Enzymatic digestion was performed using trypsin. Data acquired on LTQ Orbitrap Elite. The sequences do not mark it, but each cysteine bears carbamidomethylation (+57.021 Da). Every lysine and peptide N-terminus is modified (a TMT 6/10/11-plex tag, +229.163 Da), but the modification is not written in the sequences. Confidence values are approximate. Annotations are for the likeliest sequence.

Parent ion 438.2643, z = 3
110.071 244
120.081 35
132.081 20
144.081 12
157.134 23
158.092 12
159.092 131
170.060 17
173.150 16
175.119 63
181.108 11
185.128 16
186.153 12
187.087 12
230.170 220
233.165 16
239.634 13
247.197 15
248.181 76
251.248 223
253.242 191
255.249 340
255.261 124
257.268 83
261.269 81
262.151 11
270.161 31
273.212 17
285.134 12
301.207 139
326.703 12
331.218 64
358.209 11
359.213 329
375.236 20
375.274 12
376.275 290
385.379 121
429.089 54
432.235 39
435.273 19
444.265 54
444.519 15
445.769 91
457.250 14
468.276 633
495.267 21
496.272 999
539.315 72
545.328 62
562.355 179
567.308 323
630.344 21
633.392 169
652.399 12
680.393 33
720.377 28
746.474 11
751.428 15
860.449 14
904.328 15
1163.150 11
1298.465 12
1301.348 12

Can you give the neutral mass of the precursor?
Multiplying (m/z − 1.00728) by 3 gives a neutral mass of 1311.771 Da.

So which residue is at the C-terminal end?
Lysine (K).

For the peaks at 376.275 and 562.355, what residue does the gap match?
The match is tryptophan (W): gap 186.080, residue mass 186.079.

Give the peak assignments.
376.28 = y1, 562.36 = y2, 633.39 = y3, 746.47 = y4, 359.21 = b1, 496.27 = b2, 567.31 = b3, 680.39 = b4, 751.43 = b5, 545.33 = y2-NH3, 239.63 = b2-H2O²⁺, 331.22 = a1, 468.28 = a2, 539.32 = a3, 652.40 = a4, 157.13 = int(AL-CO), 185.13 = int(AL), 110.07 = Imm-H, 159.09 = Imm-W, 230.17 = whole tag

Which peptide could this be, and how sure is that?
EHALAWK (99%)

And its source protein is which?
Phosphoribosylglycinamide formyltransferase (A0A3Q2D3C4), residues 14 to 20.

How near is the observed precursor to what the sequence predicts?
A theoretical m/z of 438.2641 puts the error at +0.4 ppm.

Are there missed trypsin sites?
Count: 0.